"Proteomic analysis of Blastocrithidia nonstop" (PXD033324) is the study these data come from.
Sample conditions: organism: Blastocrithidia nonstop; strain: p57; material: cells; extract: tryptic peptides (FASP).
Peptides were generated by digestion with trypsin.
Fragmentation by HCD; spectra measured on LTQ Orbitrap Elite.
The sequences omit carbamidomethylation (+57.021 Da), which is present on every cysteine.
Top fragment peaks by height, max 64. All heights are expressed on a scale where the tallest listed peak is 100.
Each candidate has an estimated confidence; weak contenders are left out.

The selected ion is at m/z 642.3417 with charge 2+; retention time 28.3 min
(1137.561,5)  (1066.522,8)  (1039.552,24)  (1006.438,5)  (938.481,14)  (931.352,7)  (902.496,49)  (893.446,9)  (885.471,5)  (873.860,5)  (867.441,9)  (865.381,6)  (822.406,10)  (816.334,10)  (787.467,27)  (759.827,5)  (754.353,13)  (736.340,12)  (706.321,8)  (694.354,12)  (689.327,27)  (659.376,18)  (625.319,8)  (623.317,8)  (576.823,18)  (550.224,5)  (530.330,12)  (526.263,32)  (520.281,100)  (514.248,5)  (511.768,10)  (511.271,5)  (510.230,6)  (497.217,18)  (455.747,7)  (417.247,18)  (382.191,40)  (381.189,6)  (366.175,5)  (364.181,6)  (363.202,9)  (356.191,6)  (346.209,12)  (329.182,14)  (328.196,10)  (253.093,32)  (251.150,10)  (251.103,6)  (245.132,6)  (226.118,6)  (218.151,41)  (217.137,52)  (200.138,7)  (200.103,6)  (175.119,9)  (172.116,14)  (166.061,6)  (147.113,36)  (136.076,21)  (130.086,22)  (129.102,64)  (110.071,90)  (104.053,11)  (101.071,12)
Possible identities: {"MLHDKELAQAK": "99%"}
Formula: C55H94N16O17S
Calculated mass: 1282.6704 Da
Precursor error: -1.2 ppm
Share of listed intensity explained: 77%
Bond coverage: 10 of 10
Measured neutral mass: 1282.669 Da
Order taken from the database: none
Explained peaks:
(1137.561,5)[?]  (1066.522,8)[?]  (1039.552,24)[y9]  (1006.438,5)[?]  (938.481,14)[b8]  (931.352,7)[?]  (902.496,49)[y8]  (893.446,9)[?]  (885.471,5)[y8-NH3]  (873.860,5)[?]  (867.441,9)[b7]  (865.381,6)[?]  (822.406,10)[?]  (816.334,10)[?]  (787.467,27)[y7]  (759.827,5)[?]  (754.353,13)[b6]  (736.340,12)[b6-H2O]  (706.321,8)[?]  (694.354,12)[?]  (689.327,27)[?]  (659.376,18)[y6]  (625.319,8)[b5]  (623.317,8)[?]  (576.823,18)[y10++]  (550.224,5)[?]  (530.330,12)[y5]  (526.263,32)[?]  (520.281,100)[y9++]  (514.248,5)[?]  (511.768,10)[y9-NH3++]  (511.271,5)[y9-H2O++]  (510.230,6)[internal HDKE]  (497.217,18)[b4]  (455.747,7)[?]  (417.247,18)[y4]  (382.191,40)[b3]  (381.189,6)[internal HDK]  (366.175,5)[internal LHD]  (364.181,6)[b3-H2O]  (363.202,9)[?]  (356.191,6)[?]  (346.209,12)[y3]  (329.182,14)[y3-NH3]  (328.196,10)[y3-H2O]  (253.093,32)[internal HD]  (251.150,10)[internal LH]  (251.103,6)[?]  (245.132,6)[b2]  (226.118,6)[?]  (218.151,41)[y2]  (217.137,52)[a2]  (200.138,7)[y2-H2O]  (200.103,6)[internal AQ]  (175.119,9)[?]  (172.116,14)[?]  (166.061,6)[?]  (147.113,36)[y1]  (136.076,21)[?]  (130.086,22)[y1-NH3]  (129.102,64)[y1-H2O]  (110.071,90)[imm H]  (104.053,11)[imm M]  (101.071,12)[imm Q]